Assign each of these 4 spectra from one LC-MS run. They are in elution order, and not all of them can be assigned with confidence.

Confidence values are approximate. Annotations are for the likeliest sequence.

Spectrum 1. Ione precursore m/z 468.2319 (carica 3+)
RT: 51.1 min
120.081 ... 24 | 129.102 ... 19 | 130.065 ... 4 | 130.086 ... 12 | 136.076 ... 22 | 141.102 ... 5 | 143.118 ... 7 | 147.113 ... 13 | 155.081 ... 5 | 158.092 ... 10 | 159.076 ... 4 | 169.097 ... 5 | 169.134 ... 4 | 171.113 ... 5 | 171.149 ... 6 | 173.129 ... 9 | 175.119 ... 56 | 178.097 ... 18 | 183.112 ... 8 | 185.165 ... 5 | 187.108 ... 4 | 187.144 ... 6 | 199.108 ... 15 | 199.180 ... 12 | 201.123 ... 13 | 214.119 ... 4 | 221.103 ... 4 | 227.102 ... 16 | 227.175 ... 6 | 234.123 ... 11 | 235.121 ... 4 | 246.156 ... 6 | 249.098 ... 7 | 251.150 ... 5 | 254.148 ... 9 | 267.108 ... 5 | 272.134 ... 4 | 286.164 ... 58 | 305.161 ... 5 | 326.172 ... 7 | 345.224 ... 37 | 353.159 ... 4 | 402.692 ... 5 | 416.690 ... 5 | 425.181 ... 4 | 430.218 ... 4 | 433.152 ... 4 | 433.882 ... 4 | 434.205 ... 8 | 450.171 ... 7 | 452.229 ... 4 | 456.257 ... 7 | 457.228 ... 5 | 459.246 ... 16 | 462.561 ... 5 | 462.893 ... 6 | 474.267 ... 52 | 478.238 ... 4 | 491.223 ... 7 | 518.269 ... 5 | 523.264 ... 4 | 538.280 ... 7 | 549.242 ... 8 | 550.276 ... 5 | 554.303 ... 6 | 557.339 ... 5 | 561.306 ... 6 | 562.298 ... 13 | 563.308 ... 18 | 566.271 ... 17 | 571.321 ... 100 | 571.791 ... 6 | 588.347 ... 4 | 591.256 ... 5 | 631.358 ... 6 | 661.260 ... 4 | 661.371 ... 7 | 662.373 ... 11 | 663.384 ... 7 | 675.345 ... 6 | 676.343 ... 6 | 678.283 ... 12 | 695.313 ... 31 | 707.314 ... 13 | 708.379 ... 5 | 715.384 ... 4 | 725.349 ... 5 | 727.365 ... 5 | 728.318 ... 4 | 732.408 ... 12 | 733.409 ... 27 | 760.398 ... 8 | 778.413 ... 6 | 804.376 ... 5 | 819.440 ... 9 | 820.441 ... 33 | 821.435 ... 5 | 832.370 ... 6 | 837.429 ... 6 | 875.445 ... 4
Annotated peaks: 175.12 (y1 +R) | 246.16 (y2 +A) | 345.22 (y3 +V) | 474.27 (y4 +E) | 571.32 (y5 +P) | 286.16 (y5^2) | 708.38 (y6 +H) | 837.43 (y7 +E) | 550.28 (y9^2 +YV) | 695.31 (b5) | 832.37 (b6 +H) | 416.69 (b6^2) | 158.09 (y1-NH3) | 456.26 (y4-H2O) | 450.17 (b3-NH3) | 549.24 (b4-NH3) | 678.28 (b5-NH3) | 462.56 (precursor-NH3^3) | 143.12 (internal VA-CO) | 171.11 (internal VA) | 199.11 (internal PE-CO) | 227.10 (internal PE) | 235.12 (internal HP) | 249.10 (internal EH-H2O) | 267.11 (internal EH) | 326.17 (internal PEV) | 120.08 (F immonium) | 136.08 (Y immonium) | 462.89 (precursor-NH3^3 iso1)
Sequences that fit:
1. [+42.0106]-NFYVEHPEVAR (0.90)
Residues the ladder does not order: N1-F2, Y3-V4

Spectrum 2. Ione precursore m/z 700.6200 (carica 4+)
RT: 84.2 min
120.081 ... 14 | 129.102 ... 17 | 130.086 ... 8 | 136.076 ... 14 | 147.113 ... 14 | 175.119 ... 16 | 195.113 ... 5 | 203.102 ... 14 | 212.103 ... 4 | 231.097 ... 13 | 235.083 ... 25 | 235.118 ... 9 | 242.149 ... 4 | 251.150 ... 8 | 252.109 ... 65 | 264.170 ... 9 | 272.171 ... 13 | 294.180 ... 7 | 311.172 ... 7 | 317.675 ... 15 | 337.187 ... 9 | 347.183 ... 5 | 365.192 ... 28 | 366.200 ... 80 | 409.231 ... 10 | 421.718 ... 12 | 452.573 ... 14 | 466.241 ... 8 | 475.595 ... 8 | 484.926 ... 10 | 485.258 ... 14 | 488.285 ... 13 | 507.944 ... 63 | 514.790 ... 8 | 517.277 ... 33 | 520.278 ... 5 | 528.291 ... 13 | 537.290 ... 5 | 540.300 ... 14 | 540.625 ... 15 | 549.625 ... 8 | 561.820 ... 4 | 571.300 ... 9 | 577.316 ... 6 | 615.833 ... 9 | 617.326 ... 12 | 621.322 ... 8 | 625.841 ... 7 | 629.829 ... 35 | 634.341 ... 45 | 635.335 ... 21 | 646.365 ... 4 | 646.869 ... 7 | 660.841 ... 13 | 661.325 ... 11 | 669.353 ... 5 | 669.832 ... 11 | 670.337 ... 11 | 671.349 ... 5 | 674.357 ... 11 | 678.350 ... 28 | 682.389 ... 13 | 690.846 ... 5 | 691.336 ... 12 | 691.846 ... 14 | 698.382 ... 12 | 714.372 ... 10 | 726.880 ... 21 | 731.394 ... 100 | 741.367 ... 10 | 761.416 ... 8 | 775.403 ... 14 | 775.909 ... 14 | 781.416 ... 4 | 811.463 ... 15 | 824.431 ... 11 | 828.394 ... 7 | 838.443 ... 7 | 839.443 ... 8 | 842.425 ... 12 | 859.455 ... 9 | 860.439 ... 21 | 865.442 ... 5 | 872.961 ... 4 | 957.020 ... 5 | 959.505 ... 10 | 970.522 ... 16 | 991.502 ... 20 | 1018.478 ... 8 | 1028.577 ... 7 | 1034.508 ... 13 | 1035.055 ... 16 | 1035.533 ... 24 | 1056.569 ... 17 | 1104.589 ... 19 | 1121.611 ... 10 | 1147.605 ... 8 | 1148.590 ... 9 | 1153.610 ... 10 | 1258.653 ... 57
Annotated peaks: 175.12 (y1 +R) | 272.17 (y2 +P) | 409.23 (y3 +H) | 537.29 (y4 +Q) | 634.34 (y5 +P) | 317.68 (y5^2) | 731.39 (y6 +P) | 366.20 (y6^2) | 860.44 (y7 +Q[+0.9840]) | 959.51 (y8 +V) | 1056.57 (y9 +P) | 1153.61 (y10 +P) | 577.32 (y10^2) | 625.84 (y11^2 +P) | 674.36 (y12^2 +P) | 682.39 (y18^3) | 231.10 (b2 +TE) | 1121.61 (b10) | 1258.65 (b11 +H) | 629.83 (b11^2) | 678.35 (b12^2 +P) | 452.57 (b12^3) | 726.88 (b13^2 +P) | 484.93 (b13^3) | 775.40 (b14^2 +P) | 517.28 (b14^3) | 549.63 (b15^3 +P) | 970.52 (b18^2 +PPV) | 1035.06 (b19^2 +Q[+0.9840]) | 714.37 (y6-NH3) | 621.32 (b11-NH3^2) | 669.35 (b12-H2O^2) | 669.83 (b12-NH3^2) | 203.10 (a2) | 195.11 (internal PP) | 235.12 (internal HP) | 251.15 (internal LH) | 294.18 (internal PPV) | 488.29 (internal PPPPV) | 520.28 (internal PPPVQ[+0.9840]) | 617.33 (internal PPPPVQ[+0.9840]) | 485.26 (b13^3 iso1) | 670.34 (b12-NH3^2 iso1) | 775.91 (b14^2 iso1)
Sequences that fit:
1. TEEQGIPRPLHPPPPPPVQ[+0.9840]PPQHPR (0.99)
Residues the ladder does not order: T1-E2, E3-P7, R8-L10

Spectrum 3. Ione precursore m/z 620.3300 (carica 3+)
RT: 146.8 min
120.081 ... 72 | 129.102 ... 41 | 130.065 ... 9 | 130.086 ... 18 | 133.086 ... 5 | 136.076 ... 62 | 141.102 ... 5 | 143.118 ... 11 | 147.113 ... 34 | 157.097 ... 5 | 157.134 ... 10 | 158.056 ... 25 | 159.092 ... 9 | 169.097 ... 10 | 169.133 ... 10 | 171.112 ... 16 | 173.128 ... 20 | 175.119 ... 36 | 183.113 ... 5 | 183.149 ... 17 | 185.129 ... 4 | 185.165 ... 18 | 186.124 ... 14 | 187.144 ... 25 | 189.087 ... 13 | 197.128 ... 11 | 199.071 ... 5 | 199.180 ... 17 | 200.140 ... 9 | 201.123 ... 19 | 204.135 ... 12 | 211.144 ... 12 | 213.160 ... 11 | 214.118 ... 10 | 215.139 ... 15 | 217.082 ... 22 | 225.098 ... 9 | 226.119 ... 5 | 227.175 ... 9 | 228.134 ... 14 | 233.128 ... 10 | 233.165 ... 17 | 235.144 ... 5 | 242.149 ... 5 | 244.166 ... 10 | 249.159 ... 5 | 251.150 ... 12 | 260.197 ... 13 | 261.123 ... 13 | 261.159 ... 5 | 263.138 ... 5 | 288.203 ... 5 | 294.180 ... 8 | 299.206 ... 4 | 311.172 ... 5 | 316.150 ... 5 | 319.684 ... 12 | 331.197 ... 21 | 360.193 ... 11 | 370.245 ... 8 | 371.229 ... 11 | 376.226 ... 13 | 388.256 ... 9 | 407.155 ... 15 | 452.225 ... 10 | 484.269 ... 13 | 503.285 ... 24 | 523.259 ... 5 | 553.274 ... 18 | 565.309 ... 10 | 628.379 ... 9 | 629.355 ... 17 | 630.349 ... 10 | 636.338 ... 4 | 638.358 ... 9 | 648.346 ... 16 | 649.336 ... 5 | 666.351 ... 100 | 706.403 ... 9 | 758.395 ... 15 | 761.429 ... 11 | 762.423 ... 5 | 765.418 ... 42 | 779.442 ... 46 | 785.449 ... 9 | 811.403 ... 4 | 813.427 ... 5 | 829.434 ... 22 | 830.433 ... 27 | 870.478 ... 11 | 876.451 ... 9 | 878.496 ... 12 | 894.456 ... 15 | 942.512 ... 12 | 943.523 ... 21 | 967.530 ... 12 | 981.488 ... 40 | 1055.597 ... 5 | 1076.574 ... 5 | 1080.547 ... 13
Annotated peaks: 147.11 (y1 +K) | 260.20 (y2 +L) | 388.26 (y3 +Q) | 503.29 (y4 +N[+0.9840]) | 765.42 (y6 +VY) | 894.46 (y7 +E) | 981.49 (y8 +S) | 1080.55 (y9 +V) | 215.14 (b2 +TL) | 553.27 (b5 +SHN) | 666.35 (b6 +L) | 779.44 (b7 +L) | 878.50 (b8 +V) | 129.10 (y1-H2O) | 130.09 (y1-NH3) | 370.25 (y3-H2O) | 371.23 (y3-NH3) | 876.45 (y7-H2O) | 870.48 (y15-H2O^2) | 197.13 (b2-H2O) | 648.35 (b6-H2O) | 649.34 (b6-NH3) | 761.43 (b7-H2O) | 762.42 (b7-NH3) | 1076.57 (b10-H2O) | 187.14 (a2) | 638.36 (a6) | 316.15 (internal VSE) | 407.16 (internal YN[+0.9840]Q) | 452.23 (internal LSHN) | 136.08 (Y immonium)
Sequences that fit:
1. TLSHNLLVSEVYN[+0.9840]QLK (0.98)
Residues the ladder does not order: T1-L2, S3-N5, V11-Y12

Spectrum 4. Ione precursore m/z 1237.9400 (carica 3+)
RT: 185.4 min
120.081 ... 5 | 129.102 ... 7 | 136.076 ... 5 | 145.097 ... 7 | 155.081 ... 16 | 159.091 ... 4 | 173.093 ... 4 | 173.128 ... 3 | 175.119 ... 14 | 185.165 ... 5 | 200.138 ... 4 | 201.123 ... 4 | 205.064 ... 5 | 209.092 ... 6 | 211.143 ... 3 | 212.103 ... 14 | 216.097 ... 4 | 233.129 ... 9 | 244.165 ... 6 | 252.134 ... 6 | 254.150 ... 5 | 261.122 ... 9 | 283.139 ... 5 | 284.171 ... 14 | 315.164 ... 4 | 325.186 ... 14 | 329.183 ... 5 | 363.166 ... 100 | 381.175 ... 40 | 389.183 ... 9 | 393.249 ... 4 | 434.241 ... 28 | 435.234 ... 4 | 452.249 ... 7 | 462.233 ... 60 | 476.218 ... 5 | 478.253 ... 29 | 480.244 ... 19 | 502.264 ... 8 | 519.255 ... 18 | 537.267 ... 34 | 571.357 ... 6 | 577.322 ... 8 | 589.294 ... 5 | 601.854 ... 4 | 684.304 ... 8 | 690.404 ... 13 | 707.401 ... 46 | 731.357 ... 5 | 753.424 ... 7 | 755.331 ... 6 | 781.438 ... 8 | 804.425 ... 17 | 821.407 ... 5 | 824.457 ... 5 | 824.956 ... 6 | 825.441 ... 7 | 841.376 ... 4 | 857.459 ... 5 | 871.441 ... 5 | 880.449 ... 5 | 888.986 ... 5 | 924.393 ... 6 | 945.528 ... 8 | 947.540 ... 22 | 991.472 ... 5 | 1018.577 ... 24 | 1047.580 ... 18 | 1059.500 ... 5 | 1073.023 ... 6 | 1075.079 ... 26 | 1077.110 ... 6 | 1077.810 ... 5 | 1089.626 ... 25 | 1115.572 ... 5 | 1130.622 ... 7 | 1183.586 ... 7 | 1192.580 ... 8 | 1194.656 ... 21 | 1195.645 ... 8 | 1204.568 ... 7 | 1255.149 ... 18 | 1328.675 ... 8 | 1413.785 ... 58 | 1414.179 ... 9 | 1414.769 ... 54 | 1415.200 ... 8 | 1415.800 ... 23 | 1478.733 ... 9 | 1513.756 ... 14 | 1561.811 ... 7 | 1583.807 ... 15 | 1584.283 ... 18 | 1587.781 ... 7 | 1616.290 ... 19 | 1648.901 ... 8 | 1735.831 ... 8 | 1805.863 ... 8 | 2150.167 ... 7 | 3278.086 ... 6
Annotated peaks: 284.17 (y2 +HK) | 478.25 (y4 +GH) | 577.32 (y5 +V) | 690.40 (y6 +L) | 947.54 (y9 +GSL) | 1018.58 (y10 +A) | 601.85 (y12^2 +LA) | 1413.79 (y14 +PN) | 707.40 (y14^2) | 824.46 (y16^2 +SF) | 1075.08 (y20^2) | 1513.76 (y29^2) | 129.10 (y1-H2O) | 209.09 (b2-H2O) | 381.18 (b4-H2O) | 480.24 (b5-H2O) | 537.27 (b6-H2O) | 216.10 (internal AGS) | 325.19 (internal PNL) | 329.18 (internal LQS) | 363.17 (internal QSF) | 389.18 (internal QPY) | 502.26 (internal QPYL) | 589.29 (internal PYLQS) | 120.08 (F immonium) | 136.08 (Y immonium) | 824.96 (y16^2 iso1)
Sequences that fit:
1. Q[+0.9840]PATVGMAEGNFSGSQPYLQSFPNLAAGSLLVGHHK (0.35)
2. QPATVGMAEGNFSGSQ[+0.9840]PYLQSFPNLAAGSLLVGHHK (0.30)
3. QPATVGMAEGNFSGSQPYLQ[+0.9840]SFPNLAAGSLLVGHHK (0.20)
4. QPATVGMAEGNFSGSQPYLQSFPN[+0.9840]LAAGSLLVGHHK (0.05)
The peaks do not settle the modification site.

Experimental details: Sample source (organism): Homo sapiens. Conditions of this sample: run type: fraction series; strain: HEK293; material: cells; dose: 250 µg peptide; fraction: 06. Digestion: trypsin. Note that fragmentation was by HCD.